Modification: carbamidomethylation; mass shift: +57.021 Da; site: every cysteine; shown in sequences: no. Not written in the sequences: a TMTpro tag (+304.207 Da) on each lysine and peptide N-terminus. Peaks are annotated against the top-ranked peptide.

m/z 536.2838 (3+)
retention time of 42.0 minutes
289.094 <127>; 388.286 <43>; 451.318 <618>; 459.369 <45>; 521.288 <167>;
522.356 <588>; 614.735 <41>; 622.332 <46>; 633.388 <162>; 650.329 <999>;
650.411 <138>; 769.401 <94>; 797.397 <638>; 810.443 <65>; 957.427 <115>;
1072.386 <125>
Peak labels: 289.094 [internal CQ] | 451.318 [y1] | 521.288 [b2] | 522.356 [y2] | 622.332 [a3] | 633.388 [y3-NH3] | 650.329 [b3] | 650.411 [y3] | 769.401 [a4] | 797.397 [b4] | 810.443 [y4] | 957.427 [b5]
Assignment: TDEFCQAK [99%]
Modified residues: only the fixed ones
Chemical formula: C57[13C]14H113N13[15N]4O22S
Intensity explained: 94%
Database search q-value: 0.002
Precursor neutral mass: 1605.830 Da
Order not fixed by the main ion series: T1-D2

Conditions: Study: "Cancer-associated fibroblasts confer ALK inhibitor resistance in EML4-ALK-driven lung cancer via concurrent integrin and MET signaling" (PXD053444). The sample comes from Homo sapiens. Experimental condition: run type: fraction series; extract: whole proteome (no phospho-enrichment); tmt channels: vehicle (DMSO) or ALK inhibitor (AL1), monoculture or coculture with fibroblasts, 4 replicates each; fraction: 10. Digestion was done with trypsin. The instrument in this experiment was Q Exactive.